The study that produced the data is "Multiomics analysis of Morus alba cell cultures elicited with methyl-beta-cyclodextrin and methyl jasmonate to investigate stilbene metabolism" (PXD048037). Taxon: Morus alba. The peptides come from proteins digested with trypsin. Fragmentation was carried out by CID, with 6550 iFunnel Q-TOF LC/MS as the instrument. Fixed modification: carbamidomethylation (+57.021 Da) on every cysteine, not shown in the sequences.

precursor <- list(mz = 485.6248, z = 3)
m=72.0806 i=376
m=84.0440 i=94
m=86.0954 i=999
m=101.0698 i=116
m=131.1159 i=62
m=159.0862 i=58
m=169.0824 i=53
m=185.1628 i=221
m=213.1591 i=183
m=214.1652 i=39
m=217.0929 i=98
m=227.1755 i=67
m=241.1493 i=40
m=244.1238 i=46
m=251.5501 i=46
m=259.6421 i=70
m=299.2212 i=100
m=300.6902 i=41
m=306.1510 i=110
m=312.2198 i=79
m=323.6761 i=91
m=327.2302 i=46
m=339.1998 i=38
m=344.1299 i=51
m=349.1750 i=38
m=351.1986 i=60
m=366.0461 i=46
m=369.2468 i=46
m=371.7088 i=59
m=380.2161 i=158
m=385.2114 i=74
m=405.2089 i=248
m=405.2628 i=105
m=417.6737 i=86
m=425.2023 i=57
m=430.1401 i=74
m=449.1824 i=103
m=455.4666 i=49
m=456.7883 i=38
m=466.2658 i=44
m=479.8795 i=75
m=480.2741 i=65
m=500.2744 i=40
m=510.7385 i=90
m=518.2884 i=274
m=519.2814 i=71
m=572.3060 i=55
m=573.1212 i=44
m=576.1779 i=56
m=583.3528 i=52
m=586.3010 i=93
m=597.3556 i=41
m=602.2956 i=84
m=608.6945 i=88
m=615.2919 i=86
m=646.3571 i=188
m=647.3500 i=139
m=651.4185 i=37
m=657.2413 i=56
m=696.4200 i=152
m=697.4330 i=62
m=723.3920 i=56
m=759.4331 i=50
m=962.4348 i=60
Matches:
1. VLVLDGVIQLTER 99%
Calculated monoisotopic mass: 1453.8504 Da
Cleavages seen: 7 of 12
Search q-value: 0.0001
Measured neutral mass: 1453.853 Da
Residues the ladder does not order: V1-L2, L4-G6, T11-R13
Fragment ions:
| m/z | ion |
|---|---|
| 405.21 | y3 |
| 518.29 | y4 |
| 646.36 | y5 |
| 323.68 | y5^2 |
| 759.43 | y6 |
| 380.22 | y6^2 |
| 572.31 | y10^2 |
| 213.16 | b2 |
| 312.22 | b3 |
| 597.36 | b6 |
| 696.42 | b7 |
| 500.27 | y4-H2O |
| 371.71 | y6-NH3^2 |
| 185.16 | a2 |
| 72.08 | Imm-V |
| 84.04 | Imm-E-H2O |
| 86.10 | Imm-L/I |
| 101.07 | Imm-Q |
| 214.17 | b2 isotope |